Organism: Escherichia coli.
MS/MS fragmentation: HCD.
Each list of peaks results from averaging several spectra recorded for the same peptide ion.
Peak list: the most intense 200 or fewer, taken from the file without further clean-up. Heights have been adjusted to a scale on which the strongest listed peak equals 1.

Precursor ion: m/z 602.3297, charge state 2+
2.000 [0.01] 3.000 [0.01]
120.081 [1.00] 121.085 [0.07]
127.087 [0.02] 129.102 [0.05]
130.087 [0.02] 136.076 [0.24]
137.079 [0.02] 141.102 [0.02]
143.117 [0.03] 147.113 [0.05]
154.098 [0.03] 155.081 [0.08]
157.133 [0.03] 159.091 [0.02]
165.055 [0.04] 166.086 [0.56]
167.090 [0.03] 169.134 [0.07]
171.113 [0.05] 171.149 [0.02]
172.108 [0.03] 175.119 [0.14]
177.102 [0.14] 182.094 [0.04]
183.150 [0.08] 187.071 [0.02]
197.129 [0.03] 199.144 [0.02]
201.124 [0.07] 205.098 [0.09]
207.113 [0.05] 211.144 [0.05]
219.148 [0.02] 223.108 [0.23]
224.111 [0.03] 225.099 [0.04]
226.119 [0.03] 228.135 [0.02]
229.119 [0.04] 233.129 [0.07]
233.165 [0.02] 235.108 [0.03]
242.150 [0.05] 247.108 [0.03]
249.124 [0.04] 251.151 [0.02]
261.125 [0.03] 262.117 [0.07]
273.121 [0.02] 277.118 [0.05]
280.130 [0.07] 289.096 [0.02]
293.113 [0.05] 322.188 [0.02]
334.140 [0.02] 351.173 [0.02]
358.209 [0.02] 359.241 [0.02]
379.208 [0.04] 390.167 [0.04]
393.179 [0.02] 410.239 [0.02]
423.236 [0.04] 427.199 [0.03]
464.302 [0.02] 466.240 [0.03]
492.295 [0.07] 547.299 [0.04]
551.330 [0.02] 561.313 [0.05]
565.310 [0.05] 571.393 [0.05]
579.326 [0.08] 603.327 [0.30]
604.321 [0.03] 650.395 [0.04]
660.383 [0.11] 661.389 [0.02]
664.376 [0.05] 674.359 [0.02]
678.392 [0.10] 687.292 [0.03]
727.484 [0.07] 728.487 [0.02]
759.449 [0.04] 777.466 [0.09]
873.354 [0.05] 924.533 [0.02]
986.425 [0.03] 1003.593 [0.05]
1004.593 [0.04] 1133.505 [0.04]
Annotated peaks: imm F (120.081); imm F M+1 (121.085); a2 (143.117); y1 (166.086); y1 M+1 (167.090); b2 (171.113); int. VV-28 (171.149); int. VV (199.144); y2-18 (205.098); y2 (223.108); y2 M+1 (224.111); int. HS (225.099); b3 (242.150); int. IH (251.151); y3-18 (262.117); y3 (280.130); int. AIH (322.188); int. GAIH (379.208); int. HSVV (423.236); y4 (427.199); a5 (464.302); b5 (492.295); a6 (551.330); b6-18 (561.313); b6 (579.326); a7 (650.395); b7-18 (660.383); b7-18 M+1 (661.389); b7 (678.392); b8-18 (759.449); b8 (777.466); b9 (924.533)
Peptide matches:
1. IGAIHSVVFGGF (confidence 0.99)
Modified residues: none; Explained intensity: 52%; Cleavages seen: 9 of 11; Protein match: Propionate--CoA ligase (prpE, P77495); Position in protein: 131-142; Organism: Escherichia coli; Residues whose order the peaks leave open: I1-G2, I4-H5